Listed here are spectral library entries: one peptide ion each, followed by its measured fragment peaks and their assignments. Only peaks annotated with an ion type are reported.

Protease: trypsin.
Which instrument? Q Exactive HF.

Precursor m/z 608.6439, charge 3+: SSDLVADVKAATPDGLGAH
[129.066, 14%] "int GA"
[143.118, 9%] "int VA-CO"
[147.076, 31%] "a2"
[156.077, 100%] "y1"
[157.061, 33%] "b2-H2O"
[171.113, 15%] "int VA"
[175.072, 18%] "b2"
[185.092, 13%] "int PD-CO"
[201.123, 35%] "int DL-CO"
[213.087, 18%] "int PD"
[229.119, 18%] "int DL"
[272.088, 61%] "b3-H2O"
[284.135, 24%] "y3"
[286.140, 32%] "int VAD"
[290.098, 75%] "b3"
[375.185, 20%] "y8-H2O 2+"
[403.185, 12%] "b4"
[454.241, 26%] "y5"
[666.320, 37%] "y7"
[767.360, 15%] "y8"
[838.404, 18%] "y9"
[909.449, 16%] "y10"
Chance of being right: 99%